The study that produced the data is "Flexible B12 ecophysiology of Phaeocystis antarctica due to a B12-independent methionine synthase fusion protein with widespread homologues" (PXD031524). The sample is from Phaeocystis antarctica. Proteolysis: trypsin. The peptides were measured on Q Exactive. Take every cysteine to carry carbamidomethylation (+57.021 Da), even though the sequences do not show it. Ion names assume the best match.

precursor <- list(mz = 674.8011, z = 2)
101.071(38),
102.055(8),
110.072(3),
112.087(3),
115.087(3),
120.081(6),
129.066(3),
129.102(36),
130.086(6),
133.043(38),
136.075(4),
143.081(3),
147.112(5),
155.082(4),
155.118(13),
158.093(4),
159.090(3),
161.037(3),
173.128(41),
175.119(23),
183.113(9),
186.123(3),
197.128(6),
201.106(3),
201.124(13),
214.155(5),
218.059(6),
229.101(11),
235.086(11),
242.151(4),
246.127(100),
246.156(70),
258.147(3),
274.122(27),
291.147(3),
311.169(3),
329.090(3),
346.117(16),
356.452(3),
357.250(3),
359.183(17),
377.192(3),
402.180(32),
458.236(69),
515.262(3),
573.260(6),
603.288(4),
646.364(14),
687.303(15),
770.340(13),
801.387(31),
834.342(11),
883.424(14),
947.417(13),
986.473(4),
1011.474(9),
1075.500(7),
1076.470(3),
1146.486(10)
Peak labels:
| m/z | ion |
|---|---|
| 101.071 | imm. Q |
| 112.087 | imm. R-NH3 |
| 133.043 | a1 |
| 158.093 | y1-NH3 |
| 175.119 | y1 |
| 214.155 | int(LQ-CO) |
| 242.151 | int(LQ) |
| 246.127 | a2 |
| 246.156 | y2 |
| 274.122 | b2 |
| 402.180 | b3 |
| 458.236 | y4 |
| 515.262 | b4 |
| 573.260 | y5 |
| 687.303 | y6 |
| 770.340 | y7-CH4SO |
| 834.342 | y7 |
| 883.424 | y8-CH4SO |
| 947.417 | y8 |
Peptide: CLQLM[Oxidation]NDPDAR (confidence 0.99)
Modified residues: oxidation on M5 | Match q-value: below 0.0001 | Protein match: Uncharacterized protein (PANT1444_LOCUS13076, A0A7S0EXK0) | Position in protein: 147-157 | Protein's organism: Phaeocystis antarctica | Measured neutral mass: 1347.588 Da